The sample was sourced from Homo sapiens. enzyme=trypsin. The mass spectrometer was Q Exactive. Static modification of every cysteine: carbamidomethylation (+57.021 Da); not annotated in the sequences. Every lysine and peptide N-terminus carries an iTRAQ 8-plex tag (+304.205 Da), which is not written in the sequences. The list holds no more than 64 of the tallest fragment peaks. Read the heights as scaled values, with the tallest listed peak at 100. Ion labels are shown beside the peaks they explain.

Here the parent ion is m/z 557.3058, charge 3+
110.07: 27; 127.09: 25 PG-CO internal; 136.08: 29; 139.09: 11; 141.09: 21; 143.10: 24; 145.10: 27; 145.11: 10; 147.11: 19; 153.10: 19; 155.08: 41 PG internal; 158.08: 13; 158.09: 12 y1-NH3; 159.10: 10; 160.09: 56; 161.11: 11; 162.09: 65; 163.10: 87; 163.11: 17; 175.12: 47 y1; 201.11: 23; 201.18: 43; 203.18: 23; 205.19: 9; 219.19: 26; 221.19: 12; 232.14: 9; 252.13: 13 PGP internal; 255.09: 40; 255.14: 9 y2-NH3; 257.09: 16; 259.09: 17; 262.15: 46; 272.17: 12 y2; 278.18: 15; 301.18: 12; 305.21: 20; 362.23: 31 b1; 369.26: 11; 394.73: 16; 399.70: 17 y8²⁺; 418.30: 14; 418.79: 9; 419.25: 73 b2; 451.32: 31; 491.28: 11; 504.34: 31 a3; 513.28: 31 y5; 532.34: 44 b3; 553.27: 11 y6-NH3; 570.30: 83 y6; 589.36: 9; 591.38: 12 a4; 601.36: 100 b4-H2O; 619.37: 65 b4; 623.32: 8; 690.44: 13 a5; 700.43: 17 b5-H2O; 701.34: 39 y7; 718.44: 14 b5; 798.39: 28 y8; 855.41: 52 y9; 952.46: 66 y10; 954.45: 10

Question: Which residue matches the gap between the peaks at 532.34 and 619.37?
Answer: The difference is 87.03, which corresponds to serine (S), residue mass 87.03.

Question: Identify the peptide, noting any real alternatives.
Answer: GGISVPGPMGPSGPR, 0.99